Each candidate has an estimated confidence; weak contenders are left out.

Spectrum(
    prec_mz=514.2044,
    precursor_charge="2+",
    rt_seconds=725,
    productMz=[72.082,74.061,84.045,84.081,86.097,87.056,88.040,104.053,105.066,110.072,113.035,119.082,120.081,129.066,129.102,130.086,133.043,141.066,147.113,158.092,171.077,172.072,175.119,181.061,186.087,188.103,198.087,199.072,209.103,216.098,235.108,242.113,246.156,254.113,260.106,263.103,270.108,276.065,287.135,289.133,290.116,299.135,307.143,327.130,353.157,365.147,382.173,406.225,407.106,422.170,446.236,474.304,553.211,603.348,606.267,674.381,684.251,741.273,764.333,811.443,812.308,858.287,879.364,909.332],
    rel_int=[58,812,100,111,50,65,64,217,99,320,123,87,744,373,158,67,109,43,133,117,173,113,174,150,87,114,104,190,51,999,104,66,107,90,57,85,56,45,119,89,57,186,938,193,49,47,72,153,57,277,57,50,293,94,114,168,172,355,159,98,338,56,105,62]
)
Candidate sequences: {"TNAGMMDC(cam)K": "99%"}
Theoretical neutral mass: 1026.3933 Da
Share of listed intensity explained: 62%
Bonds covered: 7 of 8
Source protein: Elongation factor Ts (tsf, Q1D1I0)
Protein positions: 16-24
Observed mass: 1026.394 Da
Order taken from the database: T1-N2
Annotation: y1 = 147.11; y2 = 307.14; y3 = 422.17; y4 = 553.21; y5 = 684.25; y6 = 741.27; y7 = 812.31; b2 = 216.10; b3 = 287.14; y1-H2O = 129.10; y1-NH3 = 130.09; y2-H2O = 289.13; y2-NH3 = 290.12; y8-NH3 = 909.33; b2-H2O = 198.09; b2-NH3 = 199.07; b3-NH3 = 270.11; b4-NH3 = 327.13; a1 = 74.06; a2 = 188.10; int AG = 129.07; int NA-CO = 158.09; int NA = 186.09; int AGM = 260.11; int DC(cam) = 276.07; int MDC(cam) = 407.11; immonium K-NH3 = 84.08; immonium N = 87.06; immonium D = 88.04; immonium M = 104.05; immonium C(cam) = 133.04

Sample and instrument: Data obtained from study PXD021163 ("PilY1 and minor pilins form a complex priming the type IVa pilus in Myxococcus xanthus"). The sample was taken from Myxococcus xanthus DK 1622. Proteins were proteolysed with trypsin. Instrument of acquisition: Q Exactive.